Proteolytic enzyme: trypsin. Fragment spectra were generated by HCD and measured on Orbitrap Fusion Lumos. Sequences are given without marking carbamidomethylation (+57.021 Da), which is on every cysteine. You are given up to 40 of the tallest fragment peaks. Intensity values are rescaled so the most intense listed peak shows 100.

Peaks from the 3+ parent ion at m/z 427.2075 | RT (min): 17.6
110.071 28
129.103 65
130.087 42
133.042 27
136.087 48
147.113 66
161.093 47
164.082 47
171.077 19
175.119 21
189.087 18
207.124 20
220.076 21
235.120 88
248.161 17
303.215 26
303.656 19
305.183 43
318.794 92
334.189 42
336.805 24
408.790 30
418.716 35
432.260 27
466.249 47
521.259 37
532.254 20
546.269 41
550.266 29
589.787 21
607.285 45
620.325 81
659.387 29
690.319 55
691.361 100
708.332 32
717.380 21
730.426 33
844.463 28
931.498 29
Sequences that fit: {"TSCSNANLEKR": 0.99}
Mods: only the fixed ones; Molecular formula: C49H86N18O20S; Explained intensity: 27%; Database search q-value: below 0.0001; Precursor neutral mass: 1278.601 Da; Order taken from the database: N7-L8
Peak annotations:
175.12 y1
303.22 y2
432.26 y3
659.39 y5
730.43 y6
844.46 y7
931.50 y8
466.25 y8++
546.27 y9++
589.79 y10++
189.09 b2
171.08 b2-H2O
161.09 a2
133.04 imm C(cam)